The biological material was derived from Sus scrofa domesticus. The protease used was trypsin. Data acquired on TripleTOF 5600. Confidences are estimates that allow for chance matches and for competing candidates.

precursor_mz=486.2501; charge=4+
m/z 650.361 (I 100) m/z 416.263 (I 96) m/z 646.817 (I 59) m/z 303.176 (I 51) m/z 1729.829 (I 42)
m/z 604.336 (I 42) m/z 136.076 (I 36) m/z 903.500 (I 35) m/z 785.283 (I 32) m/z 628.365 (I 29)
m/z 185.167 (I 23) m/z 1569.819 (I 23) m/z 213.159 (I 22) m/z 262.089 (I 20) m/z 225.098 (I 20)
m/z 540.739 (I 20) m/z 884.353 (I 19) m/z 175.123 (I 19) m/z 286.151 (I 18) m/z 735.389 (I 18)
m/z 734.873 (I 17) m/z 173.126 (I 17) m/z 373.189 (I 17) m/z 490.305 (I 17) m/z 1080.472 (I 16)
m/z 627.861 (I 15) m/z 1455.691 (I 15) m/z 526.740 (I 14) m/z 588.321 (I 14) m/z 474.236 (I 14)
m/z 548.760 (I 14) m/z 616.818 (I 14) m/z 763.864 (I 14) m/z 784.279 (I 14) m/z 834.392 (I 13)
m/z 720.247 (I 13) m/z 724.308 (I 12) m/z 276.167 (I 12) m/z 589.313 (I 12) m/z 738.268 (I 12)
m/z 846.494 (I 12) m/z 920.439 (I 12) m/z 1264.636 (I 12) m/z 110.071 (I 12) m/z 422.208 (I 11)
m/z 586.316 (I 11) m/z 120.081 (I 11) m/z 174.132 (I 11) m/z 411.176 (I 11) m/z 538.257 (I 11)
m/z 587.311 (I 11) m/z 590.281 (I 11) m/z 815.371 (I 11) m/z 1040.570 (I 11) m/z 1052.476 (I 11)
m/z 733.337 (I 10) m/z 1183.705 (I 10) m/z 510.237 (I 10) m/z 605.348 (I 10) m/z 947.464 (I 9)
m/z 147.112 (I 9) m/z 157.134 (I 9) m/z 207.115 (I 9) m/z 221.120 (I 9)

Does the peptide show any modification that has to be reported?
Affirmative: carbamidomethylation on C3.

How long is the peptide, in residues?
17 residues in total.

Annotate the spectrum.
- 303.176: y2 +QR
- 416.263: y3 +L
- 650.361: y5 +YA
- 846.494: y7 +PV
- 903.500: y8 +G
- 1040.570: y9 +H
- 589.313: y10++ +H
- 734.873: y13++ +FSG
- 1569.819: y14 +T
- 1729.829: y15 +C(+57.02)
- 213.159: b2 +IV
- 373.189: b3 +C(+57.02)
- 474.236: b4 +T
- 548.760: b10++
- 646.817: b12++ +PV
- 1455.691: b13 +Y
- 763.864: b14++ +A
- 286.151: y2-NH3
- 185.167: a2
- 110.071: imm(H)
- 120.081: imm(F)
- 136.076: imm(Y)

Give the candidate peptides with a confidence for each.
IVC(+57.02)TFSGHHGPVYALQR
Estimated confidence: high

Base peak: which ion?
The peak at m/z 650.361 is the ion y5, which here means the last 5 residues (YALQR), charge 1+.

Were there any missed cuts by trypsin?
No site was missed.

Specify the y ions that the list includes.
y2, y3, y5, y7, y8, y9, y10, y13, y14 and y15.